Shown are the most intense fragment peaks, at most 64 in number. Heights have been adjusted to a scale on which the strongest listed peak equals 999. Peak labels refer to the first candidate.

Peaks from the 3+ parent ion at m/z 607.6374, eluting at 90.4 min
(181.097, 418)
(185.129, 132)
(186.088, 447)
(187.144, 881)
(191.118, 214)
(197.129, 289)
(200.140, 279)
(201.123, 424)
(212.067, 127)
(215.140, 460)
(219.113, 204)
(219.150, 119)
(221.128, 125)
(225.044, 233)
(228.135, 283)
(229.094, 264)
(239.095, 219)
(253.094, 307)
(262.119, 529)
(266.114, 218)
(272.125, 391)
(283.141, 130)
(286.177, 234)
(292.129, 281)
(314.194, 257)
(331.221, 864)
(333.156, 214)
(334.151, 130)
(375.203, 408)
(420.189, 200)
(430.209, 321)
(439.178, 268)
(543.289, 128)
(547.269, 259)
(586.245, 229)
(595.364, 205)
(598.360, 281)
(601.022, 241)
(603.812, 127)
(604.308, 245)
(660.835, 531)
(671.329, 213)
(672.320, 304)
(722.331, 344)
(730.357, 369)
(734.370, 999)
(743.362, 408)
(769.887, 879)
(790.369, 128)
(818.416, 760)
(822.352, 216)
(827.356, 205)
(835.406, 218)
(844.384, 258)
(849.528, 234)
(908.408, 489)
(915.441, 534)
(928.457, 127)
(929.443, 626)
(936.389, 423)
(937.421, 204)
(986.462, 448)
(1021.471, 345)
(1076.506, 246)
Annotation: [(331.221, "y2"), (547.269, "y8++"), (603.812, "y9++"), (660.835, "y10++"), (734.370, "y11++"), (769.887, "y12++"), (818.416, "y13++"), (186.088, "b2"), (283.141, "b3"), (314.194, "y2-NH3"), (672.320, "y5-NH3"), (743.362, "y6-NH3"), (928.457, "y7-H2O"), (929.443, "y7-NH3"), (1076.506, "y8-NH3"), (266.114, "b3-NH3"), (333.156, "int AFN"), (375.203, "int FNL"), (430.209, "int NPAF")]
Interpretation: ANPAFNLFWAGWDRR
ID confidence: firm
PTMs: none
Formula: C86H117N25O20
Monoisotopic mass: 1819.8907 Da
Error: -0.2 ppm
Explained intensity: 39%
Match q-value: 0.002
Cleavage: one end was not made by the enzyme
Order not shown by the fragments: A1-N2, F8-D13

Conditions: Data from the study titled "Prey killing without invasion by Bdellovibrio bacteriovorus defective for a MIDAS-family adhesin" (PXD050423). The sample: organism: Escherichia coli prey with Bdellovibrio bacteriovorus predator; strain: B. bacteriovorus HD100 Δbd0875 on E. coli S17-1; material: empty bdelloplasts enriched by Percoll gradient; genotype: predator deletion of bd0875 (MIDAS adhesin). Digestion enzyme: trypsin. Instrument: Q Exactive, HCD.